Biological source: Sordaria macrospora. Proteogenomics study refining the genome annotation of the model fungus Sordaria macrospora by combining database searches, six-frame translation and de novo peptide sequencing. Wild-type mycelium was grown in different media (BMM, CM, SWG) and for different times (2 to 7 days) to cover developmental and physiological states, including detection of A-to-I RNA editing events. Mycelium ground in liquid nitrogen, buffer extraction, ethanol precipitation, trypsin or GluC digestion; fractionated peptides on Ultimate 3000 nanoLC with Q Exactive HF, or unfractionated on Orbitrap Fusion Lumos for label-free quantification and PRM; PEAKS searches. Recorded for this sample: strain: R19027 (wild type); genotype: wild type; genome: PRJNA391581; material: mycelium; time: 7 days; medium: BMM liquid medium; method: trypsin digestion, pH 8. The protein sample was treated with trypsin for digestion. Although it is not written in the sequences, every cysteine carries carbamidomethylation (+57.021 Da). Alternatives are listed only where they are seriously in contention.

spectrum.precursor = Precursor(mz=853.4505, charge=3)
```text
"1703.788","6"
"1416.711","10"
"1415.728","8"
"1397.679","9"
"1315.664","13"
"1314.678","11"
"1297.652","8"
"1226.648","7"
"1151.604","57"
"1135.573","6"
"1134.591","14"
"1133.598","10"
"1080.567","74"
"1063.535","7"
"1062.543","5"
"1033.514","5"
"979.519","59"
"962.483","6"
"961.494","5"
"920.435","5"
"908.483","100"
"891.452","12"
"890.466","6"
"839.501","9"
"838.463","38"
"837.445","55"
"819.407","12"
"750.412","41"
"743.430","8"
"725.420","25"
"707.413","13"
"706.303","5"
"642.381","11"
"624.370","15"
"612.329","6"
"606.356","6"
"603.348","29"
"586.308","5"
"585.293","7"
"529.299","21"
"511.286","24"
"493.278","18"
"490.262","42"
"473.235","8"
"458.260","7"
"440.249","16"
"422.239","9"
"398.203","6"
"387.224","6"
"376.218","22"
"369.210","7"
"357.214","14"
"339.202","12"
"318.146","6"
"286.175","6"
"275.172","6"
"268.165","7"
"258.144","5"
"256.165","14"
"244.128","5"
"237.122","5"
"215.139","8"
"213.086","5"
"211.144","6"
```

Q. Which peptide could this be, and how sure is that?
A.
* AALTTALTLGTETYATAASFLNTQK [99%]

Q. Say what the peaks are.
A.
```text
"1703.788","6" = ?
"1416.711","10" = ?
"1415.728","8" = y13
"1397.679","9" = ?
"1315.664","13" = ?
"1314.678","11" = y12
"1297.652","8" = y12-17
"1226.648","7" = ?
"1151.604","57" = y11
"1135.573","6" = ?
"1134.591","14" = y11-18 isotope
"1133.598","10" = y11-18
"1080.567","74" = y10
"1063.535","7" = y10-17
"1062.543","5" = ?
"1033.514","5" = ?
"979.519","59" = y9
"962.483","6" = ?
"961.494","5" = ?
"920.435","5" = ?
"908.483","100" = y8
"891.452","12" = y8-17
"890.466","6" = y8-18
"839.501","9" = ?
"838.463","38" = ?
"837.445","55" = y7
"819.407","12" = ?
"750.412","41" = y6
"743.430","8" = b8
"725.420","25" = b8-18
"707.413","13" = ?
"706.303","5" = ?
"642.381","11" = b7
"624.370","15" = b7-18
"612.329","6" = ?
"606.356","6" = ?
"603.348","29" = y5
"586.308","5" = ?
"585.293","7" = ?
"529.299","21" = b6
"511.286","24" = b6-18
"493.278","18" = ?
"490.262","42" = y4
"473.235","8" = y4-17
"458.260","7" = b5
"440.249","16" = b5-18
"422.239","9" = ?
"398.203","6" = ?
"387.224","6" = ALTT internal
"376.218","22" = y3
"369.210","7" = ?
"357.214","14" = b4
"339.202","12" = b4-18
"318.146","6" = ?
"286.175","6" = ALT internal
"275.172","6" = y2
"268.165","7" = ALT-18 internal
"258.144","5" = y2-17
"256.165","14" = b3
"244.128","5" = ATA internal
"237.122","5" = y4-17^2+
"215.139","8" = LT internal
"213.086","5" = ?
"211.144","6" = ?
```

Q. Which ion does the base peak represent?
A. The ion at m/z 908.483 is y8, corresponding to the last 8 residues (ASFLNTQK), charge 1+.

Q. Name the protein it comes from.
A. CAP20 protein (SMACR_08248, A0A8S8ZSI2), residues 154 to 178.